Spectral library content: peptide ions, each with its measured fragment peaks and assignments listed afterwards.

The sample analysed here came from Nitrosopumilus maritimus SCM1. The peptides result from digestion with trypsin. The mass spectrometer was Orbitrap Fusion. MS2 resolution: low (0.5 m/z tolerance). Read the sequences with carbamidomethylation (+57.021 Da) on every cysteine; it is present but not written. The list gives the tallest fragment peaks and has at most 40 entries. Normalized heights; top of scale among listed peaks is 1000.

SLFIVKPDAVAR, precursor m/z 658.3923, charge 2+
120.08 <252> imm F
129.10 <147>
173.12 <208> a2
175.16 <84> y1
185.05 <51>
199.10 <56>
201.19 <273> b2
228.15 <94> y2-H2O
229.06 <55>
233.20 <129>
261.18 <121>
303.17 <106>
348.22 <648> b3
349.20 <111>
378.77 <114> y7++
379.34 <47>
416.27 <207> y4
417.23 <48> y4 isotope
433.24 <100> a4
447.23 <60>
461.27 <358> b4
462.30 <68> b4 isotope
484.87 <136> y9++
532.59 <48> a5
558.35 <482> y10++
558.87 <209>
559.18 <75>
560.35 <91> b5
614.97 <77> y11++
628.41 <1000> y6
629.37 <225> y6 isotope
756.48 <626> y7
757.50 <240> y7 isotope
855.60 <746> y8
856.59 <363> y8 isotope
900.61 <53> b8
968.68 <288> y9
969.65 <196> y9 isotope
1115.74 <181> y10
1116.76 <138> y10 isotope
Confidence in the match: 0.99

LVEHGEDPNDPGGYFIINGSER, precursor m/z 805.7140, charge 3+
212.16 <156>
327.22 <170>
341.19 <136>
347.26 <204>
398.25 <580>
399.22 <127>
448.33 <156> y4
562.34 <513> y5
563.35 <155> y5 isotope
612.33 <169>
655.42 <258> y12++
655.88 <284>
675.43 <1000> y6
676.43 <301> y6 isotope
695.38 <146>
740.82 <130> b14++
766.42 <195>
780.40 <460> b7
781.40 <208> b7 isotope
788.51 <679> y7
789.53 <287> y7 isotope
814.92 <127>
867.45 <315>
868.45 <197>
935.56 <735> y8
936.56 <355> y8 isotope
980.48 <145>
991.48 <130> b9
1081.60 <273> y9-NH3
1082.56 <211> y9-NH3 isotope
1098.65 <139> y9
1106.53 <649> b10
1107.55 <459> b10 isotope
1155.68 <158> y10
1212.66 <251> y11
1213.72 <178> y11 isotope
1309.72 <274> y12
1310.75 <211> y12 isotope
1317.64 <232> b13
1318.58 <131> b13 isotope
Confidence in the match: 0.99

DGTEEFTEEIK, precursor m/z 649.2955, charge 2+
130.11 <134> y1-NH3
147.10 <269> y1
159.10 <133>
173.06 <185> b2
187.09 <138>
203.15 <135>
210.16 <116>
213.09 <173>
228.14 <302>
231.10 <223>
246.15 <132> a3
256.14 <370> b3-H2O
259.09 <134>
260.22 <365> y2
274.10 <207> b3
360.18 <182>
371.28 <135> y3-H2O
385.21 <237> b4-H2O
389.25 <148> y3
489.27 <130>
507.27 <172>
514.24 <161> b5-H2O
518.37 <210> y4
554.84 <151>
619.37 <524> y5
620.38 <196> y5 isotope
631.35 <165>
631.85 <130>
640.34 <132> prec-H2O++
640.82 <146>
766.46 <998> y6
767.47 <395> y6 isotope
877.47 <191> y7-H2O
878.50 <114> y7-H2O isotope
895.48 <1000> y7
896.53 <538> y7 isotope
910.52 <121>
1006.55 <149> y8-H2O
1024.51 <613> y8
1025.61 <360> y8 isotope
Confidence in the match: 0.99

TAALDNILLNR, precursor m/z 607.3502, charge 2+
120.11 <362>
145.07 <468> a2
157.09 <132> y1-H2O
159.10 <330>
173.10 <583> b2
175.15 <106> y1
187.14 <186>
201.13 <136>
207.13 <182>
217.11 <272>
235.09 <127>
244.13 <596> b3
288.12 <225>
289.20 <173> y2
402.30 <281> y3
435.26 <141>
447.26 <142>
493.27 <119>
515.35 <540> y4
516.34 <123> y4 isotope
564.28 <213>
628.46 <160> y5
665.41 <296>
666.30 <175>
690.41 <118>
705.45 <107>
742.52 <360> y6
743.39 <131> y6 isotope
777.42 <135>
778.44 <377>
779.43 <261>
857.54 <1000> y7
858.54 <295> y7 isotope
907.50 <204> b9-H2O
970.63 <457> y8
971.61 <253> y8 isotope
978.58 <192>
979.51 <138>
1041.69 <459> y9
1042.66 <300> y9 isotope
Confidence in the match: 0.99

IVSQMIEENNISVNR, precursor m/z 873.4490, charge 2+
173.14 <75>
175.11 <99> y1
185.14 <240> a2
199.12 <76>
201.09 <98>
213.12 <224> b2
216.11 <146>
244.09 <72>
289.21 <162> y2
300.23 <79> b3
347.10 <158>
388.25 <113> y3
446.19 <80>
460.27 <100>
475.33 <283> y4
483.33 <73>
541.36 <82> b5-H2O
542.28 <109> b5-NH3
559.35 <185> b5
560.33 <80> b5 isotope
588.37 <119> y5
589.24 <88>
702.38 <114> y6
760.38 <96>
784.46 <76> b7-NH3
816.48 <221> y7
855.47 <70>
864.45 <70> prec-H2O++
945.51 <278> y8
946.47 <189> y8 isotope
1074.59 <1000> y9
1075.60 <261> y9 isotope
1187.65 <700> y10
1188.63 <341> y10 isotope
1189.69 <69>
1230.70 <72>
1318.67 <409> y11
1319.69 <213> y11 isotope
1533.81 <179> y13
1534.84 <145> y13 isotope
Confidence in the match: 0.99

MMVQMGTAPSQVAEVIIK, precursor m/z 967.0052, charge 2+
228.12 <121>
235.09 <149> a2
260.15 <175> y2
263.09 <396> b2
359.07 <102>
361.30 <185>
362.21 <178> b3
373.27 <119> y3
379.17 <107>
417.22 <132>
460.34 <117>
472.28 <161> y4 or b4-H2O
473.27 <96>
490.23 <250> b4
545.22 <105>
621.34 <101> b5
645.28 <91>
672.46 <123> y6
711.34 <113>
774.42 <95>
937.53 <98>
1027.64 <646>
1028.63 <1000>
1029.63 <316>
1058.61 <96>
1083.69 <947> y10
1084.72 <331> y10 isotope
1140.69 <153>
1141.70 <250>
1142.70 <90>
1154.77 <312> y11
1155.70 <152> y11 isotope
1255.82 <176> y12
1270.79 <99>
1312.80 <704> y13
1313.76 <338> y13 isotope
1384.77 <153>
1385.84 <129>
1443.80 <373> y14
1444.90 <186> y14 isotope
Confidence in the match: 0.99